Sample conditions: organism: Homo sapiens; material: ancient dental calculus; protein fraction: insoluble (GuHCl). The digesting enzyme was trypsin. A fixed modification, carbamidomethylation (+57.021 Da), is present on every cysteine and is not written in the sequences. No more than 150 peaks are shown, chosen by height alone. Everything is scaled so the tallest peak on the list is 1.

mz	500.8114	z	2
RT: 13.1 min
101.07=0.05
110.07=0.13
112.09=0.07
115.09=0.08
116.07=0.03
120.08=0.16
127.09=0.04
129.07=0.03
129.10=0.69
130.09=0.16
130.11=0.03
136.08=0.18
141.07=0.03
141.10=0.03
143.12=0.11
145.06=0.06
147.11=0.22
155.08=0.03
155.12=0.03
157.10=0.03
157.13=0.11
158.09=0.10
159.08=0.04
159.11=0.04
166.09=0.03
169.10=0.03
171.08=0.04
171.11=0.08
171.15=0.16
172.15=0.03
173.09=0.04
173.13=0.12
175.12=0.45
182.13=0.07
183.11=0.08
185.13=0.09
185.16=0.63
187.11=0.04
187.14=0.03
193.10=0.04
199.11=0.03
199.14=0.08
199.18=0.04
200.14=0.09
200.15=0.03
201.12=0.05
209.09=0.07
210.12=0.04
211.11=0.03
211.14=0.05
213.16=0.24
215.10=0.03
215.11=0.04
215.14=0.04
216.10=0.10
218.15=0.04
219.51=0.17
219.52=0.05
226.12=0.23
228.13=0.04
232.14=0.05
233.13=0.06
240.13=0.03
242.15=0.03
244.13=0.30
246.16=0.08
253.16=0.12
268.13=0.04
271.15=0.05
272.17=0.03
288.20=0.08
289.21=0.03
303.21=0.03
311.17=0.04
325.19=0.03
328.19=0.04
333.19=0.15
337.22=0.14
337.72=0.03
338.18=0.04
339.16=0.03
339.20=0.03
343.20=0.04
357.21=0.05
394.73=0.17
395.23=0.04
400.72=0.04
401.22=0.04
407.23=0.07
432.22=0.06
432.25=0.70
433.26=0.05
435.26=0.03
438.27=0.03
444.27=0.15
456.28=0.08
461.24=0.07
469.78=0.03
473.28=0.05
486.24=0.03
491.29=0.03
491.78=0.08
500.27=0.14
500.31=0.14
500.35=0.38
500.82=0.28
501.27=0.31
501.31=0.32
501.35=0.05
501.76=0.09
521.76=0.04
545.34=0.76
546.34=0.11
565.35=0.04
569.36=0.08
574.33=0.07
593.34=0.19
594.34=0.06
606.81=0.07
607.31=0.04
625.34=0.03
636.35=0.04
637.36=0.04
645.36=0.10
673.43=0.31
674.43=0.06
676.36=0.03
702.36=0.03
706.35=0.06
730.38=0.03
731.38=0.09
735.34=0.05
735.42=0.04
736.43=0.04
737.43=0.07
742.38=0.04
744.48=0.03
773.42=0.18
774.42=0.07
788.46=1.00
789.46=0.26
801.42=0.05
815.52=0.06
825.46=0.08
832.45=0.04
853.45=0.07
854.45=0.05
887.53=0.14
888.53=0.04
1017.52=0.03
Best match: IVDKIVTGR (confident, 99%)
PTMs: none | Chemical formula: C44H81N13O13 | Calculated mass: 999.6077 Da | Backbone bonds with an ion: 8 of 8 | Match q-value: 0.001 | Observed mass: 999.608 Da
Peak identities:
* 112.09 = imm R-NH3
* 141.07 = TG-H2O internal
* 158.09 = y1-NH3
* 159.08 = TG internal
* 173.13 = VT-CO internal
* 175.12 = y1
* 183.11 = VT-H2O internal
* 185.16 = a2
* 187.11 = VD-CO internal
* 201.12 = VT internal
* 213.16 = b2
* 215.10 = VD internal
* 215.11 = y2-NH3
* 232.14 = y2
* 244.13 = DK internal
* 328.19 = b3
* 333.19 = y3
* 337.22 = y6²⁺
* 337.72 = y6²⁺ 13C
* 343.20 = VDK internal
* 357.21 = DKI internal
* 394.73 = y7²⁺
* 395.23 = y7²⁺ 13C
* 432.25 = y4
* 433.26 = y4 13C
* 435.26 = y8-H2O²⁺
* 438.27 = b4-H2O
* 444.27 = y8²⁺
* 456.28 = b4
* 545.34 = y5
* 546.34 = y5 13C
* 569.36 = b5
* 673.43 = y6
* 674.43 = y6 13C
* 788.46 = y7
* 789.46 = y7 13C
* 887.53 = y8
* 888.53 = y8 13C